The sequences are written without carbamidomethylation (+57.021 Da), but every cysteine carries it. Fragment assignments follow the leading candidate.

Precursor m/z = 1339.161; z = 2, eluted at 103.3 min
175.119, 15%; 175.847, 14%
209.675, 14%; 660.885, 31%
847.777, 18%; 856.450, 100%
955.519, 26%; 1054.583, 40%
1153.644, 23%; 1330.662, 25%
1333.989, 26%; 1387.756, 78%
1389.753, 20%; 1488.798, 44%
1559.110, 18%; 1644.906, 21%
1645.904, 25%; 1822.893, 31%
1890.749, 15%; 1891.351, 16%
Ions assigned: 175.119 [y1]; 856.450 [y8]; 955.519 [y9]; 1054.583 [y10]; 1153.644 [y11]; 1330.662 [precursor-NH3++]; 1387.756 [y13]; 1488.798 [y14]; 1644.906 [y16]; 1645.904 [y16 13C]
Interpretation: GASDGSSWEGVGVTPHVVVPAEEALAR 90%
Modifications: none
Bond coverage: 8 of 26
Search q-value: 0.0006
Protein: Retinol-binding protein 3 (RBP3, P10745)
Organism: Homo sapiens
Observed mass: 2676.307 Da
Stretches of unproven order: G1-V11, G12-V13, P15-H16, P20-A26

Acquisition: Organism of origin: Homo sapiens. Sample conditions: material: retinal pigment epithelium, organelle-enriched fraction; clinical group: early AMD (Minnesota Grading System stage 2). The sample was digested using trypsin. Acquisition instrument: Orbitrap Fusion Lumos.